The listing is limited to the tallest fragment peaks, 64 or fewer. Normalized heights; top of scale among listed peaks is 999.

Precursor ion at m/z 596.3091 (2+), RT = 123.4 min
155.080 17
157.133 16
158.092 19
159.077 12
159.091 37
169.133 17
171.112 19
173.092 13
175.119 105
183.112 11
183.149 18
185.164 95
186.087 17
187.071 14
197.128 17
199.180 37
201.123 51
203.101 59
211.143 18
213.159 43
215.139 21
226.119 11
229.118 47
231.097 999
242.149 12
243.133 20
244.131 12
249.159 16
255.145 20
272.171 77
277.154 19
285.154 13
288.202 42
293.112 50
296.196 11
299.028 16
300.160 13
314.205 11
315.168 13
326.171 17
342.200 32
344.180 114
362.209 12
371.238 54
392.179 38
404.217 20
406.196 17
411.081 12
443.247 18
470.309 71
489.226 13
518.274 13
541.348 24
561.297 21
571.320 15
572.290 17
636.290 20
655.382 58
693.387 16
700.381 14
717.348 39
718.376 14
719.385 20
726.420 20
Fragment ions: 231.097 = b2+, 344.180 = b3+, 443.247 = b4+, 572.290 = b5+, 326.171 = b3-H2O+, 717.348 = b6-H2O+, 203.101 = a2+, 183.149 = int LP-CO, 185.164 = int LV-CO, 201.123 = int VE-CO, 211.143 = int LP, 213.159 = int LV, 215.139 = int EL-CO, 229.118 = int VE, 243.133 = int EL, 249.159 = int YL-CO, 277.154 = int YL, 293.112 = int EY, 342.200 = int ELV, 392.179 = int VEY, 406.196 = int EYL
Possible identities:
  TELVEYLLPD | probable
Chemical formula: C55H86N10O19
Theoretical neutral mass: 1190.6071 Da
Precursor error: -2.9 ppm
Protein match: Phytase-like domain-containing protein (SPO0125, Q5LWS5)
Protein positions: 285-294
Measured neutral mass: 1190.604 Da
Order not fixed by the main ion series: T1-E2, Y6-D10

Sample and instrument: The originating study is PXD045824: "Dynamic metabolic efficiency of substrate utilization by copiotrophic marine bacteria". The study covers Alteromonas macleodii and Ruegeria pomeroyi DSS-3. Protein extracts, tryptic digest; trap and C18 Reprosil-Gold nanoLC column, 190 min formic acid/acetonitrile gradient; Orbitrap Fusion, orbitrap MS1 at 240000 resolution, data-dependent ion-trap MS/MS, label-free. Conditions of this sample: strain: DSS-3; material: cells; medium: acetate. Digest: trypsin. Instrument of acquisition: Orbitrap Fusion.